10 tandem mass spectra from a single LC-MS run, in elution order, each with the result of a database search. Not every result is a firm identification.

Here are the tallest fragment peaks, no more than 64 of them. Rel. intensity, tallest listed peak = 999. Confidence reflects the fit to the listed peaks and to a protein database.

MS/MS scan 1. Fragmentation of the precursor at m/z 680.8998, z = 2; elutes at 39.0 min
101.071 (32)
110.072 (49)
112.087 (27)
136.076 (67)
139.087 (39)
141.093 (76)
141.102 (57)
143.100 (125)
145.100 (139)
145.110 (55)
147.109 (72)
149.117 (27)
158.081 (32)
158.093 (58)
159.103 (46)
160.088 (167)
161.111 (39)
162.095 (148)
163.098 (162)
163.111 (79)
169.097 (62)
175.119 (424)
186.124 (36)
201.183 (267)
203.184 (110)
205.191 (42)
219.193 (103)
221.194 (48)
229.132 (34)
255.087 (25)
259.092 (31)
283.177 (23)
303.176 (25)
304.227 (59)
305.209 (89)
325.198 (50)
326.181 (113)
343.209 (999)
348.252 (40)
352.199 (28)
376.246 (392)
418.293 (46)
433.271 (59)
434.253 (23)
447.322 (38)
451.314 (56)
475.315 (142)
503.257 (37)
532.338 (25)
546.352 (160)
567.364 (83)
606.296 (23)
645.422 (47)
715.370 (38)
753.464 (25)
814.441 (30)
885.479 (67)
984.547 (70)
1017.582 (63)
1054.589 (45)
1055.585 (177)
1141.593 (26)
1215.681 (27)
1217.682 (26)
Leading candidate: [+304.2054]-AVAVSGLDPAR isolated at M+1
ID confidence: confident, 99%
Modifications: an iTRAQ 8-plex tag on the N-terminus; Formula: C52[13C]7H102N17[15N]O18; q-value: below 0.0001
Fragment ions: 175.119 [y1], 343.209 [y3], 715.370 [y7], 814.441 [y8], 885.479 [y9], 984.547 [y10], 376.246 [b1], 475.315 [b2], 546.352 [b3], 645.422 [b4], 1017.582 [b8], 158.093 [y1-17], 229.132 [y2-17], 325.198 [y3-18], 326.181 [y3-17], 348.252 [a1], 447.322 [a2], 141.102 [internal PA-28], 169.097 [internal PA], 112.087 [immonium R-17]

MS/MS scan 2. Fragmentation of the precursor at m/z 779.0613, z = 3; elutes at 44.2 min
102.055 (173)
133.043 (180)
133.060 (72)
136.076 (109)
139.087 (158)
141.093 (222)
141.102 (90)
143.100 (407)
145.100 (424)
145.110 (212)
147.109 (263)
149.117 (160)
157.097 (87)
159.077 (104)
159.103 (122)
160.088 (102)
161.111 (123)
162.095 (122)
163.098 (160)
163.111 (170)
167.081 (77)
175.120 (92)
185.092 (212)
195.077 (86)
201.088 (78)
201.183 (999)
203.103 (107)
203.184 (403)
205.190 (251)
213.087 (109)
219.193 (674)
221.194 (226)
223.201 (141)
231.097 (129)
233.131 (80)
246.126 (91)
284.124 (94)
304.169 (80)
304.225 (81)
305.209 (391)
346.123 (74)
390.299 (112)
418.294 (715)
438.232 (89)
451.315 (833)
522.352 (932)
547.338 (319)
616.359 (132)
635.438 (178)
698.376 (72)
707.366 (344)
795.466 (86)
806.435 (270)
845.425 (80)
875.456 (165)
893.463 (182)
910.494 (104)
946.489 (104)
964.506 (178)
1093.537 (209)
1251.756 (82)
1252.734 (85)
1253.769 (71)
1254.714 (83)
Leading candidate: [+304.2054]-IEC[+57.0215]VSAETTEDC[+57.0215]IAK[+304.2054] isolated at M+1
ID confidence: confident, 99%
Modifications: an iTRAQ 8-plex tag on the N-terminus, carbamidomethylation on C3, carbamidomethylation on C12 and an iTRAQ 8-plex tag on K15; Formula: C83[13C]14H164N24[15N]2O35S2; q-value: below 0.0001
Fragment ions: 451.315 [y1], 522.352 [y2], 635.438 [y3], 795.466 [y4], 910.494 [y5], 418.294 [b1], 547.338 [b2], 707.366 [b3], 806.435 [b4], 893.463 [b5], 964.506 [b6], 1093.537 [b7], 875.456 [b5-18], 946.489 [b6-18], 390.299 [a1], 346.123 [internal TED], 102.055 [immonium E], 133.043 [immonium C(cam)], 305.209 [tag ion]

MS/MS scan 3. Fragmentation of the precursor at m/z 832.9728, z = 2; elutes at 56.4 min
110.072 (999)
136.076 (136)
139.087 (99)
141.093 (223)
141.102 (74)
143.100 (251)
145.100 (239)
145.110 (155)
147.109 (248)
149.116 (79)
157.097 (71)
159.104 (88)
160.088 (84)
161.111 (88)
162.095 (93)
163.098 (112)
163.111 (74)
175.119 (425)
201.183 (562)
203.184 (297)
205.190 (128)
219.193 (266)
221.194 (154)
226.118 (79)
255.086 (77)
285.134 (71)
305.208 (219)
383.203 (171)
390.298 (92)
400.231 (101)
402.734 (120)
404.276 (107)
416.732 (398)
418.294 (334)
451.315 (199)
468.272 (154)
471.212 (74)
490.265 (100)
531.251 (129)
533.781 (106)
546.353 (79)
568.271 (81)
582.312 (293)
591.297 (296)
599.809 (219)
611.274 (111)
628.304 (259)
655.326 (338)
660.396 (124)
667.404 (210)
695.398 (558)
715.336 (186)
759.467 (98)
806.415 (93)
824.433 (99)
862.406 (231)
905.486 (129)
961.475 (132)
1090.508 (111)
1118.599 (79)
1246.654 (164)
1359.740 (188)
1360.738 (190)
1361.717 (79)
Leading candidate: [+304.2054]-IQNVVTSFAPQR isolated at M+1
ID confidence: confident, 99%
Modifications: an iTRAQ 8-plex tag on the N-terminus; Formula: C67[13C]7H122N21[15N]O21; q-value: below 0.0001
Fragment ions: 175.119 [y1], 400.231 [y3], 806.415 [y7], 905.486 [y8], 1118.599 [y10], 1246.654 [y11], 418.294 [b1], 546.353 [b2], 660.396 [b3], 759.467 [b4], 383.203 [y3-17], 390.298 [a1]

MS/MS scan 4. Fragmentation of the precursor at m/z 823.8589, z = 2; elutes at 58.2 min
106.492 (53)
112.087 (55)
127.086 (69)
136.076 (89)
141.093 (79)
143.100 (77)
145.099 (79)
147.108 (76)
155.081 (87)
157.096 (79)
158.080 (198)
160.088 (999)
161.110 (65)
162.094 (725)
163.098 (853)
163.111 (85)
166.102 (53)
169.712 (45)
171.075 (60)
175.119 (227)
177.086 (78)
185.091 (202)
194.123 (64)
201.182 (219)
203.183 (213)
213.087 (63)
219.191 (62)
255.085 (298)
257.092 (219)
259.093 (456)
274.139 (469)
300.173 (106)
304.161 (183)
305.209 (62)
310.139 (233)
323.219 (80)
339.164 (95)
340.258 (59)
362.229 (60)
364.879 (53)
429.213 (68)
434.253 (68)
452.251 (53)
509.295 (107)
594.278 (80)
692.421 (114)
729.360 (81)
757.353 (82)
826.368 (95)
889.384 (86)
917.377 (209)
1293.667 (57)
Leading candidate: [+304.2054]-EC[+57.0215]YC[+57.0215]PPDFPSA
ID confidence: likely, 70%
Fragment ions: 177.086 [y2], 274.139 [y3], 434.253 [b1], 594.278 [b2], 757.353 [b3], 917.377 [b4], 889.384 [a4], 136.076 [immonium Y], 305.209 [tag ion]

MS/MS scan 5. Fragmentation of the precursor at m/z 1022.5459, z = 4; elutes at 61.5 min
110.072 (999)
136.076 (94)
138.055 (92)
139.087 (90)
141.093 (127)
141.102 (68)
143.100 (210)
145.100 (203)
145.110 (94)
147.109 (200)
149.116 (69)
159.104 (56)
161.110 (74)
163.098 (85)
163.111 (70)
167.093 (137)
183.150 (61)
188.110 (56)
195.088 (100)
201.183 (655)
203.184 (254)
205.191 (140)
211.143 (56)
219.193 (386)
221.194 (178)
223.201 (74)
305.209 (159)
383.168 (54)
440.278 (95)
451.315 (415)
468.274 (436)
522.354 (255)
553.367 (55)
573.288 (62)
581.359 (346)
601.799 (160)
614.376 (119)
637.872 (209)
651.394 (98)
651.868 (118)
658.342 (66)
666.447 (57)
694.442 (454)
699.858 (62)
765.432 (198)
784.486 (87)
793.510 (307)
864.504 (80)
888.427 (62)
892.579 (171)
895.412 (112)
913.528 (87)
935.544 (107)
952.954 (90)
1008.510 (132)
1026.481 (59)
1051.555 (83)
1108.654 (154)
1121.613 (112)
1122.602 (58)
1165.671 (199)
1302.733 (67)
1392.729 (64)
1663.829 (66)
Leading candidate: [+304.2054]-YLIVVTDGHPLEGYK[+304.2054]EPC[+57.0215]GGLEDAVNEAK[+304.2054] isolated at M+1
ID confidence: confident, 99%
Modifications: an iTRAQ 8-plex tag on the N-terminus, an iTRAQ 8-plex tag on K15, carbamidomethylation on C18 and an iTRAQ 8-plex tag on K29; Formula: C161[13C]21H289N44[15N]3O56S; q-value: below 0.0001
Fragment ions: 451.315 [y1], 522.354 [y2], 651.394 [y3], 765.432 [y4], 864.504 [y5], 935.544 [y6], 1663.829 [y13], 1392.729 [y20^2], 468.274 [b1], 581.359 [b2], 694.442 [b3], 793.510 [b4], 892.579 [b5], 1108.654 [b7], 1165.671 [b8], 1302.733 [b9], 651.868 [b9^2], 888.427 [y14-17^2], 440.278 [a1], 553.367 [a2], 666.447 [a3], 167.093 [internal GH-28], 183.150 [internal PL-28], 195.088 [internal GH], 211.143 [internal PL], 110.072 [immonium H], 136.076 [immonium Y], 305.209 [tag ion]

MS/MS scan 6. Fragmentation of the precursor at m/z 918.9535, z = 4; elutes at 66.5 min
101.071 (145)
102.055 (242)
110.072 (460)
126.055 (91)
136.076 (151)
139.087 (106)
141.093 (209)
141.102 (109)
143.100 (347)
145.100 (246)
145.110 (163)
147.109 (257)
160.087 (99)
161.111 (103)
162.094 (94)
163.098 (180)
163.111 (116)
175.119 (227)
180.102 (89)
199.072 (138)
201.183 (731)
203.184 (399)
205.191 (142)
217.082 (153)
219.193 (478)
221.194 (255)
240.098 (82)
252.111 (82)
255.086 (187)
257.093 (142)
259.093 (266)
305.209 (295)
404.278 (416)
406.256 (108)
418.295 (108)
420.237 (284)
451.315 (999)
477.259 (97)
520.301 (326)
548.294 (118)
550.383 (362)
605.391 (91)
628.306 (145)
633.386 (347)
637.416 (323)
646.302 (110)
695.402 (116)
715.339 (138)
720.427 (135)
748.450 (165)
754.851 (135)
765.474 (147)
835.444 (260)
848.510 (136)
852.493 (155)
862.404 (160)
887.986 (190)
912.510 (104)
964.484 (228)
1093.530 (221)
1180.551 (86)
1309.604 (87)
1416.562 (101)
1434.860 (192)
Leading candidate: [+304.2054]-TNISDEESEQATEMLVHN[+0.9840]AQNLM[+15.9949]QSVK[+304.2054] isolated at M+1
ID confidence: unlikely, 30%
Lower-ranked matches: [+304.2054]-TNISDEESEQATEMLVHNAQN[+0.9840]LM[+15.9949]QSVK[+304.2054] isolated at M+1 (unlikely, 30%); [+304.2054]-TNISDEESEQATEMLVHNAQNLM[+15.9949]QSVK[+304.2054] isolated at M+2 (unlikely, 15%); [+304.2054]-TNISDEESEQATEMLVHNAQ[+0.9840]NLM[+15.9949]QSVK[+304.2054] isolated at M+1 (unlikely, 10%)
The 1 Da shift has two readings: isotope or deamidation.
Fragment ions (best match): 451.315 [y1], 550.383 [y2], 637.416 [y3], 765.474 [y4], 912.510 [y5], 406.256 [b1], 520.301 [b2], 633.386 [b3], 720.427 [b4], 835.444 [b5], 964.484 [b6], 1093.530 [b7], 1180.551 [b8], 1309.604 [b9], 748.450 [y4-17], 848.510 [y5-64], 605.391 [a3], 101.071 [immonium Q], 102.055 [immonium E], 110.072 [immonium H], 305.209 [tag ion]

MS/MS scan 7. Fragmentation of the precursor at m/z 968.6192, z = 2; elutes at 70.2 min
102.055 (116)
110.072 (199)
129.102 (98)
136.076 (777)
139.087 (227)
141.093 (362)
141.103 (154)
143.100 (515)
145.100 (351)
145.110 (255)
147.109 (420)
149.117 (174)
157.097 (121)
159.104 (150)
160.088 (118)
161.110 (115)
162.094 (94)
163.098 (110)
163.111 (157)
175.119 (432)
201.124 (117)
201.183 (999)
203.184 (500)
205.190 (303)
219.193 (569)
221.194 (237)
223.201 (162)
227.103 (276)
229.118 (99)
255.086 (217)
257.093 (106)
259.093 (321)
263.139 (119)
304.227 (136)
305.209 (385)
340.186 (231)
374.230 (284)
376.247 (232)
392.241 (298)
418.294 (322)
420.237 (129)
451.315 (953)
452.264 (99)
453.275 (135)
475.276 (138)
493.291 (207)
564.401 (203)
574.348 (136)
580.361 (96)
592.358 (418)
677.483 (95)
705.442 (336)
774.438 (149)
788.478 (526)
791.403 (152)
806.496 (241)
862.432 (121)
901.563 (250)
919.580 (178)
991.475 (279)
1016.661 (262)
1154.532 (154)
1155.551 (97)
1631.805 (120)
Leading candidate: [+304.2054]-STVLTIPEIIIK[+304.2054] isolated at M+1
ID confidence: confident, 99%
Modifications: an iTRAQ 8-plex tag on the N-terminus and an iTRAQ 8-plex tag on K12; Formula: C76[13C]14H159N19[15N]2O24; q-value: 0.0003
Fragment ions: 451.315 [y1], 564.401 [y2], 677.483 [y3], 1016.661 [y6], 392.241 [b1], 493.291 [b2], 592.358 [b3], 705.442 [b4], 806.496 [b5], 919.580 [b6], 475.276 [b2-18], 574.348 [b3-18], 788.478 [b5-18], 901.563 [b6-18], 340.186 [internal IPE], 102.055 [immonium E]

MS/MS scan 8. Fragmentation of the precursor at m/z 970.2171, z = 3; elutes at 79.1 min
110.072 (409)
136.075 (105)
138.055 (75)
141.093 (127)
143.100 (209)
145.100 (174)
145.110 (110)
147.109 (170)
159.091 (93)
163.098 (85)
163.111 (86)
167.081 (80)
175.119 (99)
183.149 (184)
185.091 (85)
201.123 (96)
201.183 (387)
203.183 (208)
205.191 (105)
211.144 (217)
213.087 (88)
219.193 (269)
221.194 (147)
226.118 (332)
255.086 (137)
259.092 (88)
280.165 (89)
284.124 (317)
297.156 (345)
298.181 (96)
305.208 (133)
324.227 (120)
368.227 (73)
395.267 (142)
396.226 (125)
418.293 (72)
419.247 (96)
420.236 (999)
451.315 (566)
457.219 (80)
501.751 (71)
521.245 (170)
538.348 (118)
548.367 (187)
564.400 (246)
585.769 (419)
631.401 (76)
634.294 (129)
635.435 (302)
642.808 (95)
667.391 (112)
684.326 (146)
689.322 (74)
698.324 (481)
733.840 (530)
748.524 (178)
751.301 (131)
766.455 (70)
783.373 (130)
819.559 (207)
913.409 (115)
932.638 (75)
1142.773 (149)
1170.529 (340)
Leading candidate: [+304.2054]-DPSGHDQEPQAVLSPLIAIALK[+304.2054] isolated at M+1
ID confidence: confident, 99%
Modifications: an iTRAQ 8-plex tag on the N-terminus and an iTRAQ 8-plex tag on K22; Formula: C116[13C]14H215N33[15N]2O39; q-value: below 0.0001
Fragment ions: 451.315 [y1], 564.400 [y2], 635.435 [y3], 748.524 [y4], 819.559 [y5], 932.638 [y6], 1142.773 [y8], 420.236 [b1], 457.219 [b6^2], 521.245 [b7^2], 1170.529 [b8], 585.769 [b8^2], 634.294 [b9^2], 698.324 [b10^2], 733.840 [b11^2], 783.373 [b12^2], 689.322 [b10-18^2], 167.081 [internal PS-18], 183.149 [internal PL-28], 185.091 [internal PS], 201.123 [internal LS], 211.144 [internal PL], 226.118 [internal PQ], 297.156 [internal PQA], 324.227 [internal PLI], 110.072 [immonium H], 305.208 [tag ion]

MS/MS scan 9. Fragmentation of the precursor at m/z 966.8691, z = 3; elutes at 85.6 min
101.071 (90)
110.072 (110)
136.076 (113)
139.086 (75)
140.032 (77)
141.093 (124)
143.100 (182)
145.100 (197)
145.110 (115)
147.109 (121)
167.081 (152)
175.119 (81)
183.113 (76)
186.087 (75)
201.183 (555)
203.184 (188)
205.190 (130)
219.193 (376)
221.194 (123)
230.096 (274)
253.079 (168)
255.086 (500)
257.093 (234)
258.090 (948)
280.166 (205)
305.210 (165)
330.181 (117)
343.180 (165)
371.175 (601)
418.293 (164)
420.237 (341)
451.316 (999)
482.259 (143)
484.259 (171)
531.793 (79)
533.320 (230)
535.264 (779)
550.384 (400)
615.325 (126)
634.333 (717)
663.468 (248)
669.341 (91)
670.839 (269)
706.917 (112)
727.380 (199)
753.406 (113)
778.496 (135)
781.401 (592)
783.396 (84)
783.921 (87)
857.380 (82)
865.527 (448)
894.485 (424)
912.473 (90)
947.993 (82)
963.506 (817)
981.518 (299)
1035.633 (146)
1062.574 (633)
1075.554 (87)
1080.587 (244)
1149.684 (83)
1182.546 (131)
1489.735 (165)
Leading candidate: [+304.2054]-DDVFLSVPC[+57.0215]ILGQNGISDLVK[+304.2054] isolated at M+1
ID confidence: probable, 95%
Modifications: an iTRAQ 8-plex tag on the N-terminus, carbamidomethylation on C9 and an iTRAQ 8-plex tag on K21; Formula: C115[13C]14H213N31[15N]2O39S; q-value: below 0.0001
Fragment ions: 451.316 [y1], 550.384 [y2], 663.468 [y3], 778.496 [y4], 865.527 [y5], 1035.633 [y7], 1149.684 [y8], 420.237 [b1], 535.264 [b2], 634.333 [b3], 781.401 [b4], 894.485 [b5], 981.518 [b6], 1080.587 [b7], 963.506 [b6-18], 1062.574 [b7-18], 753.406 [a4], 186.087 [internal GQ], 230.096 [internal PC[+57.0215]-28], 258.090 [internal PC[+57.0215]], 371.175 [internal PC[+57.0215]I], 484.259 [internal PC[+57.0215]IL], 669.341 [internal PC[+57.0215]ILGQ], 101.071 [immonium Q], 305.210 [tag ion]

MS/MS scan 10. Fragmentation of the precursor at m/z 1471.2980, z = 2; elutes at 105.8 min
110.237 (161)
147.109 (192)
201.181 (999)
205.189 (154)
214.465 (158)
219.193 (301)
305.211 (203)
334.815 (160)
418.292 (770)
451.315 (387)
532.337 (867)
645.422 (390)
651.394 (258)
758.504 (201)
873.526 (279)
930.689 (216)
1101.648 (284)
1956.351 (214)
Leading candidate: [+304.2054]-LNLLDLDYELAEQLDNIAEK[+304.2054] isolated at M+1
ID confidence: likely, 75%
Lower-ranked matches: [+304.2054]-LNLLDLDYELAEQLDN[+0.9840]IAEK[+304.2054] (unlikely, 10%); [+304.2054]-LNLLDLDYELAEQ[+0.9840]LDNIAEK[+304.2054] (unlikely, 5%)
The 1 Da shift has two readings: isotope or deamidation.
Fragment ions (best match): 451.315 [y1], 651.394 [y3], 418.292 [b1], 532.337 [b2], 645.422 [b3], 758.504 [b4], 873.526 [b5], 1101.648 [b7], 305.211 [tag ion]

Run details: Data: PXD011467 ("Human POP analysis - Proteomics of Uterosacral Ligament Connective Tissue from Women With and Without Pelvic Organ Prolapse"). The biological material was derived from Homo sapiens. Recorded for this sample: material: uterosacral ligament connective tissue. Digestion protease: trypsin. Acquired on Q Exactive.